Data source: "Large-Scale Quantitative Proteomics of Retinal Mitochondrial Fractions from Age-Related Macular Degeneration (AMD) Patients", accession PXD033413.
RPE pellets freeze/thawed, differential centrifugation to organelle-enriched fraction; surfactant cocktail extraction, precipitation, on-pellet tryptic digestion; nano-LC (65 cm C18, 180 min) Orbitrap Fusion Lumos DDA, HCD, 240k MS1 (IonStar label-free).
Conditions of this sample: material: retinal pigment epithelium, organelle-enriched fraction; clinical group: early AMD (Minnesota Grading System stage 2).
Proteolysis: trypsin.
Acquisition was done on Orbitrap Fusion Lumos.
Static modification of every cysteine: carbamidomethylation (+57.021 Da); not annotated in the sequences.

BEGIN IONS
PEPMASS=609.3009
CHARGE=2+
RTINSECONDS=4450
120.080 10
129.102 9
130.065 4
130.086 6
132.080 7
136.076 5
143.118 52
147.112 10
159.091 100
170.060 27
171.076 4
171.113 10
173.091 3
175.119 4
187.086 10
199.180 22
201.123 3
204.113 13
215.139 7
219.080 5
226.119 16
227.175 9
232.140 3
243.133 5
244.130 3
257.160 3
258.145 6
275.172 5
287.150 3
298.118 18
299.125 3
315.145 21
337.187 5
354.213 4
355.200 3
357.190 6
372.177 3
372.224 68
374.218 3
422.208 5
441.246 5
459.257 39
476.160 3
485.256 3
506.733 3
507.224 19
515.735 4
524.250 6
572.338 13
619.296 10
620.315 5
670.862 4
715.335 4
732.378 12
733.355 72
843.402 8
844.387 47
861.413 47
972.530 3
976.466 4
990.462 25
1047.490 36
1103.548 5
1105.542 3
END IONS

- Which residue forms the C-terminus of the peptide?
  Residue: lysine (K).

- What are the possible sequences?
  GIWQ(deam)CLSPQK, fairly high, 90%

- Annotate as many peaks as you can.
  147.112 = y1 | 275.172 = y2 | 372.224 = y3 | 459.257 = y4 | 572.338 = y5 | 861.413 = y7 | 1047.490 = y8 | 524.250 = y8²⁺ | 171.113 = b2 | 357.190 = b3 | 129.102 = y1-H2O | 130.086 = y1-NH3 | 257.160 = y2-H2O | 258.145 = y2-NH3 | 354.213 = y3-H2O | 355.200 = y3-NH3 | 441.246 = y4-H2O | 843.402 = y7-H2O | 844.387 = y7-NH3 | 422.208 = y7-H2O²⁺ | 515.735 = y8-NH3²⁺ | 143.118 = a2 | 201.123 = internal-LS | 226.119 = internal-PQ | 476.160 = internal-WQ(deam)C | 159.091 = immonium W

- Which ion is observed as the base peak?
  m/z 159.091 is identified as immonium W, representing the immonium ion of tryptophan.